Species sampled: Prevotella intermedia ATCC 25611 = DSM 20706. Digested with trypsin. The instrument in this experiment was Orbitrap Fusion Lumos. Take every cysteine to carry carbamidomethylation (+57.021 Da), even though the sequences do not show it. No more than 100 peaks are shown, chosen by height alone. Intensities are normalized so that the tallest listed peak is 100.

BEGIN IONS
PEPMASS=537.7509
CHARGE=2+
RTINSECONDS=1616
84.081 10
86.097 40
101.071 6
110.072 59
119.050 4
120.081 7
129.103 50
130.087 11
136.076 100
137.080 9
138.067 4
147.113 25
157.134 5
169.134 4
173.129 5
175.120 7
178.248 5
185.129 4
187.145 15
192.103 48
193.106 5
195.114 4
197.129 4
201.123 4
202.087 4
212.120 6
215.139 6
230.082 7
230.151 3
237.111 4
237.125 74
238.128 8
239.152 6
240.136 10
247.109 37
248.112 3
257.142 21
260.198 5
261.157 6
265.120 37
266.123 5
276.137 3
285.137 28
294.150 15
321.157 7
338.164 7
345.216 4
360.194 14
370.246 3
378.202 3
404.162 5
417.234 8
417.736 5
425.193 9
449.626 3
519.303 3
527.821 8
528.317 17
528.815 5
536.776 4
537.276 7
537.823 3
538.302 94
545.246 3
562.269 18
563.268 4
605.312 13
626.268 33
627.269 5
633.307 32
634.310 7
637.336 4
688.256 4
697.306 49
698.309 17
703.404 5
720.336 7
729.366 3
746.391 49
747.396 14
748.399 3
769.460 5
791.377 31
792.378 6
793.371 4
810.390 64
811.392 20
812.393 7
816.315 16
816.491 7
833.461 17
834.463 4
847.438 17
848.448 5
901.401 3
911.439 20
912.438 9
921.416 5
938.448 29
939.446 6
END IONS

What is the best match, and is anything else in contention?
YTLASNMM[+15.9949]K [0.98]

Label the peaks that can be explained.
84.081 -> K-NH3 immonium, 86.097 -> L/I immonium, 129.103 -> y1-H2O+, 130.087 -> y1-NH3+, 136.076 -> Y immonium, 137.080 -> Y immonium isotope, 147.113 -> y1+, 157.134 -> int. LA-CO, 185.129 -> int. LA, 187.145 -> int. TL-CO, 197.129 -> int. TL-H2O, 215.139 -> int. TL, 230.151 -> y2-CH4SO+, 237.125 -> a2+, 238.128 -> a2+ isotope, 247.109 -> b2-H2O+, 248.112 -> b2-H2O+ isotope, 265.120 -> b2+, 266.123 -> b2+ isotope, 294.150 -> y2+, 360.194 -> b3-H2O+, 378.202 -> b3+, 404.162 -> int. ASNM, 425.193 -> y3+, 562.269 -> y5-CH4SO+, 563.268 -> y5-CH4SO+ isotope, 626.268 -> y5+, 627.269 -> y5+ isotope, 633.307 -> y6-CH4SO+, 634.310 -> y6-CH4SO+ isotope, 697.306 -> y6+, 698.309 -> y6+ isotope, 746.391 -> y7-CH4SO+, 747.396 -> y7-CH4SO+ isotope, 748.399 -> y7-CH4SO+ 2nd isotope, 793.371 -> y7-NH3+, 810.390 -> y7+, 811.392 -> y7+ isotope, 812.393 -> y7+ 2nd isotope, 847.438 -> y8-CH4SO+, 848.448 -> y8-CH4SO+ isotope, 911.439 -> y8+, 912.438 -> y8+ isotope

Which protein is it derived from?
T9SS C-terminal target domain-containing protein (CUB97_06190, A0A2M8M9F7), residues 533 to 541 (other genes whose proteins hold it: 9).

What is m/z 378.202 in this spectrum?
m/z 378.202, ion b3+, the first 3 residues (YTL), charge 1+.

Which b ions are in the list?
b2 and b3.